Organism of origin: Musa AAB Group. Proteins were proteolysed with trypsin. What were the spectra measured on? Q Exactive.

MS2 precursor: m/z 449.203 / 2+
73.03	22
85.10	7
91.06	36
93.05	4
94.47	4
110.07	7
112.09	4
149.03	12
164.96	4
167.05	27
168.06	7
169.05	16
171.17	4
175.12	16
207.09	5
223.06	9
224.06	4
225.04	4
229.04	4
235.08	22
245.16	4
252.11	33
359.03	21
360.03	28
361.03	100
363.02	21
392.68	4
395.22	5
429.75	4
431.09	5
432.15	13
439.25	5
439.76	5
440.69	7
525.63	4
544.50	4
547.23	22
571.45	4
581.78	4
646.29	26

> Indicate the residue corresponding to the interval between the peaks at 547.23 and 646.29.
For a gap of 99.06, the match is valine (V), with residue mass 99.07.

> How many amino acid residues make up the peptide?
It contains 7 residues.

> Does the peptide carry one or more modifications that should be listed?
Yes. Reportable: carbamidomethylation on C4.

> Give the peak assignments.
252.11 = b2; 646.29 = y5; 547.23 = y4; 235.08 = b2-NH3; 175.12 = y1; 110.07 = imm(H); 440.69 = prec-NH3(2+); 112.09 = imm(R-NH3)

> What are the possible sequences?
NHVC[Carbamidomethyl]PDR
Confidence: 95%

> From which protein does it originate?
chitinase (GSMUA_94060.1, A0A8D6ZNU5, Musa acuminata), residues 318 to 324; number of other genes with the same peptide: 2.

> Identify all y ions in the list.
y1, y4 and y5.

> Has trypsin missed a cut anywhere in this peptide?
None.

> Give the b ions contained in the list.
b2.